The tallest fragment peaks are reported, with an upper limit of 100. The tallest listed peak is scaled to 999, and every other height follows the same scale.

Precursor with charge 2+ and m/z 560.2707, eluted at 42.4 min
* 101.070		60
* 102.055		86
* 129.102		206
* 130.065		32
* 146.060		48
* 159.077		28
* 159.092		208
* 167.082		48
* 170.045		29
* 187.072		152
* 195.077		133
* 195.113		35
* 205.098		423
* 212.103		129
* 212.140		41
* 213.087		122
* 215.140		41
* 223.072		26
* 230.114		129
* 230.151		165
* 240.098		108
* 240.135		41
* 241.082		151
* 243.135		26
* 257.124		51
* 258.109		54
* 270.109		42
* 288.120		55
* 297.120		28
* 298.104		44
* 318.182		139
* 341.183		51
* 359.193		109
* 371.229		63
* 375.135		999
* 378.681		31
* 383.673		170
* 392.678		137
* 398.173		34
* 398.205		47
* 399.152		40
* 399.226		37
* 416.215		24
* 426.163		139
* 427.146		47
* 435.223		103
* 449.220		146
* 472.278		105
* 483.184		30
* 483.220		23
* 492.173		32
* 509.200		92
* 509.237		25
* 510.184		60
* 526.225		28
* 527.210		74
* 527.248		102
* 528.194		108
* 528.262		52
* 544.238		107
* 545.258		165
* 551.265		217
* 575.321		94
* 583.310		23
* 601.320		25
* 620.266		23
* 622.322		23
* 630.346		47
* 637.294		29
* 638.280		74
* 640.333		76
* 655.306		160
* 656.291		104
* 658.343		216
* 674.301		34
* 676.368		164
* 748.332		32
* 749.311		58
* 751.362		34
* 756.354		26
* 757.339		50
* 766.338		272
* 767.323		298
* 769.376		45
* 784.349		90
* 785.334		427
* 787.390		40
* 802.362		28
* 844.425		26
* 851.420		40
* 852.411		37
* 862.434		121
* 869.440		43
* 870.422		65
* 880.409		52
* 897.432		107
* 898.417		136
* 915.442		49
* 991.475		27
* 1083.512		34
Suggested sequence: QEGETKELW
Estimated confidence: secure, 99%
PTMs: none
Elemental formula: C49H74N12O18
Error: +2.2 ppm
Matched intensity: 50%
Cleavages seen: 6 of 8
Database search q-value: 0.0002
Precursor neutral mass: 1118.527 Da
Residues whose order the peaks leave open: G3-E4, K6-E7
Ion assignments: 101.070 a1, 102.055 imm. E, 159.077 EG-CO internal, 159.092 imm. W, 187.072 EG internal, 205.098 y1, 212.140 TK-H2O internal, 215.140 EL-CO internal, 230.114 a2, 230.151 TK internal, 240.098 b2-H2O, 241.082 b2-NH3, 243.135 EL internal, 258.109 b2, 270.109 GET-H2O internal, 288.120 GET internal, 297.120 b3-H2O, 298.104 b3-NH3, 318.182 y2, 341.183 ETK-H2O internal, 359.193 ETK internal, 371.229 KEL internal, 392.678 b7-H2O(2+), 416.215 GETK internal, 426.163 b4-H2O, 427.146 b4-NH3, 449.220 b8-H2O(2+), 472.278 TKEL internal, 527.210 b5-H2O, 528.194 b5-NH3, 551.265 precursor-H2O(2+), 575.321 y4, 655.306 b6-H2O, 656.291 b6-NH3, 676.368 y5, 784.349 b7-H2O, 785.334 b7-NH3, 802.362 b7, 844.425 y7-H2O, 862.434 y7, 897.432 b8-H2O, 898.417 b8-NH3, 915.442 b8, 991.475 y8

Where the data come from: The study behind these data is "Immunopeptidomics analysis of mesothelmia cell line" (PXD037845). The material is from Homo sapiens. The workflow contained no protease digestion step. The mass spectrometer was Orbitrap Fusion.